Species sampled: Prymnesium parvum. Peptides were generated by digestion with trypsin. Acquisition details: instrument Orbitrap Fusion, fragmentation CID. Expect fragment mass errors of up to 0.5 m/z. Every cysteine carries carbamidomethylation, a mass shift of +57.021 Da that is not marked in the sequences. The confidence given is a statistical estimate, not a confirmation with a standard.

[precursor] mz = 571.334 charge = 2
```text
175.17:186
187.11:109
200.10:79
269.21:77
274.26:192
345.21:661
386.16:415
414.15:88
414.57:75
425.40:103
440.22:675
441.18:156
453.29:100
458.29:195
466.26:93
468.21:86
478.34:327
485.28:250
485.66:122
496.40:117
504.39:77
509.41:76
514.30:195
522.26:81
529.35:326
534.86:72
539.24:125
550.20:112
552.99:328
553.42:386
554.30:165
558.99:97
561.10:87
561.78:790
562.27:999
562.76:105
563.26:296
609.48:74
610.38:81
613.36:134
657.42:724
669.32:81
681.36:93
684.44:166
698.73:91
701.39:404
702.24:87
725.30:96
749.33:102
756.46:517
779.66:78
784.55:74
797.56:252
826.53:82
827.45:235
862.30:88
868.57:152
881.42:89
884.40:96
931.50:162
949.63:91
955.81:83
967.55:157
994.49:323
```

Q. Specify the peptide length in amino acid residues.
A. Number of residues: 11.

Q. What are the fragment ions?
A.
| m/z | ion |
|---|---|
| 175.17 | y1 |
| 274.26 | y2 |
| 345.21 | y3 |
| 458.29 | y4 |
| 529.35 | y5 |
| 657.42 | y6 |
| 756.46 | y7 |
| 884.40 | y8 |
| 478.34 | y9^2 |
| 187.11 | b2 |
| 386.16 | b4 |
| 485.28 | b5 |
| 613.36 | b6 |
| 684.44 | b7 |
| 797.56 | b8 |
| 868.57 | b9 |
| 967.55 | b10 |
| 440.22 | y4-H2O |
| 468.21 | b5-NH3 |
| 949.63 | b10-H2O |
| 562.27 | precursor-H2O^2 |
| 441.18 | y4-H2O+i |

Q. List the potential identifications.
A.
1. VSAQVQALAVR (0.99)

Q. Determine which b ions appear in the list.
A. b2, b4, b5, b6, b7, b8, b9 and b10.